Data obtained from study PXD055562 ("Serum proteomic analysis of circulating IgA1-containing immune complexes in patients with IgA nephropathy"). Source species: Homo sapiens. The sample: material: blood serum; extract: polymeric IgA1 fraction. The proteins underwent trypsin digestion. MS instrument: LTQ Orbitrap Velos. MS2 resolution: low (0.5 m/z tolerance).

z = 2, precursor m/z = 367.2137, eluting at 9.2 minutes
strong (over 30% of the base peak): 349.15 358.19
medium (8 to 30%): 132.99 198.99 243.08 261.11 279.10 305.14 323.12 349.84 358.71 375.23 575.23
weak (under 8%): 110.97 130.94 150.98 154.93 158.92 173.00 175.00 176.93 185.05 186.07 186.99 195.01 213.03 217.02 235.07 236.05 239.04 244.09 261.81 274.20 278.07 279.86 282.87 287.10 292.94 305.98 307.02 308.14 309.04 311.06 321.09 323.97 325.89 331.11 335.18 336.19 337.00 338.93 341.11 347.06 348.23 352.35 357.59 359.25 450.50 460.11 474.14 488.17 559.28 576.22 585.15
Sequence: GTSLSIR (confidence 0.55)
Peak annotations: a(2) 130.94; b(2) 158.92; y(1) 175.00; y(5)-H2O++ 279.10; precursor-H2O++ 358.19; y(3) 375.23; b(6) 559.28; y(5) 575.23; y(5) 13C 576.22